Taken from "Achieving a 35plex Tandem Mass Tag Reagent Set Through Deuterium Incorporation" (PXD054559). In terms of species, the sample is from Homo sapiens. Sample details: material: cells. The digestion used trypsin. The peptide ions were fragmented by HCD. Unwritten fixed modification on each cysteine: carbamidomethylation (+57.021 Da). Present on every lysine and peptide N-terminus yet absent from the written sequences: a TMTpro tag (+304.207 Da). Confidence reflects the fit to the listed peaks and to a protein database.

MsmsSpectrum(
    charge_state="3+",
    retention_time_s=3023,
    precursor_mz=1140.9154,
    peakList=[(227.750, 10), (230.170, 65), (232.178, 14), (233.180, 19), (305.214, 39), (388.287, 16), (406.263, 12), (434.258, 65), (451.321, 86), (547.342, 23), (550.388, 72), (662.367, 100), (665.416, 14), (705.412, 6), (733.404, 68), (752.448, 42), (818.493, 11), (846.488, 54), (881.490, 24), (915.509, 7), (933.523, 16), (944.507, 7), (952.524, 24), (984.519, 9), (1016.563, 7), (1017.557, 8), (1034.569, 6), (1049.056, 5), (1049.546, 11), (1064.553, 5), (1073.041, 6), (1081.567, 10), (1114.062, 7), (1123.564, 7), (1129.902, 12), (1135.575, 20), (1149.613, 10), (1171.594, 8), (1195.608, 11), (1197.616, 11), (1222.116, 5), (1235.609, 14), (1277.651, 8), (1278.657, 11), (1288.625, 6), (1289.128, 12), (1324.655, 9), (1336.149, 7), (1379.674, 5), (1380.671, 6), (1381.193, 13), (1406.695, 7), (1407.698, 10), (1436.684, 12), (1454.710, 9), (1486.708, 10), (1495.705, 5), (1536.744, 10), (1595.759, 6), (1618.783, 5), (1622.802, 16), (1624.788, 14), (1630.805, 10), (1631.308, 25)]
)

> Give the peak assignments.
451.321 y1 +K | 550.388 y2 +V | 665.416 y3 +D | 752.448 y4 +S | 881.490 y5 +E | 952.524 y6 +A | 1081.567 y7 +E | 1195.608 y8 +N | 1324.655 y9 +E | 434.258 b1 +E | 547.342 b2 +L | 662.367 b3 +D | 733.404 b4 +A | 846.488 b5 +I | 933.523 b6 +S | 1034.569 b7 +T | 1277.651 b9 +NE | 1406.695 b10 +E | 984.519 b12²⁺ +EK | 1049.056 b13²⁺ +E | 1064.553 y7-NH3 | 1436.684 y10-NH3 | 1235.609 y16-H2O²⁺ | 1336.149 y18-NH3²⁺ | 915.509 b6-H2O | 1016.563 b7-H2O | 406.263 a1 | 705.412 a4 | 818.493 a5 | 305.214 tag ion | 1017.557 b7-H2O isotope | 1278.657 b9 isotope | 1407.698 b10 isotope

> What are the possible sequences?
ELDAISTNEEEKEENEAESDVK [0.99]